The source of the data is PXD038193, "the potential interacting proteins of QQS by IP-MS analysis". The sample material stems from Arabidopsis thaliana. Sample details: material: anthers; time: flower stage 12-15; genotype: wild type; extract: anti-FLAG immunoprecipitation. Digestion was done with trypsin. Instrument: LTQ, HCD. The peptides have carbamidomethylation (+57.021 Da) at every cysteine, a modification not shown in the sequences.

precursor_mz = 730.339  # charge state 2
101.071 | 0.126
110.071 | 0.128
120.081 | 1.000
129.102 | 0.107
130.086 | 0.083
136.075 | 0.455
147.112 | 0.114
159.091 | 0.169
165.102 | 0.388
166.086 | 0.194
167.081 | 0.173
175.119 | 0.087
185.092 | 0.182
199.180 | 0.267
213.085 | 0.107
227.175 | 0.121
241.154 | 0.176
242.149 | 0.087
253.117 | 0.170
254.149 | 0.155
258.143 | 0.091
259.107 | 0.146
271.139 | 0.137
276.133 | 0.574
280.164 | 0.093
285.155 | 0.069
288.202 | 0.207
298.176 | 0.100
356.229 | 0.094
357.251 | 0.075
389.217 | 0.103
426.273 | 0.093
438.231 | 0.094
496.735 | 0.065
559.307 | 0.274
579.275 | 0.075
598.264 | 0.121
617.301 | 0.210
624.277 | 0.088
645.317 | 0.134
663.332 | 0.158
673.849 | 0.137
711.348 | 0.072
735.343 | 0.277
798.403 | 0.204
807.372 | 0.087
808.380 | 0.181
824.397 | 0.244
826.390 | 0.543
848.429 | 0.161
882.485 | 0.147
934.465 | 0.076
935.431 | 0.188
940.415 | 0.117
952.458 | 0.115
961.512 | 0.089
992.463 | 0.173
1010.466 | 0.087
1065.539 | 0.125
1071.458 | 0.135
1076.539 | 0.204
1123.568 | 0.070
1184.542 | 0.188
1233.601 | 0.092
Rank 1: FQLMNDLCYQK (weak, 50%); or FQLMNDICYQK (weak, 50%)
Mass alone cannot separate the I and L versions.
Assigned peaks under the best match: 120.081 imm. F, 276.133 b2, 136.075 imm. Y, 1184.542 y9, 259.107 b2-17, 1071.458 y8, 101.071 imm. Q, 598.264 y4, 940.415 y7, 147.112 y1, 129.102 y1-18, 389.217 b3, 438.231 y3, 258.143 y2-17, 130.086 y1-17, 711.348 y5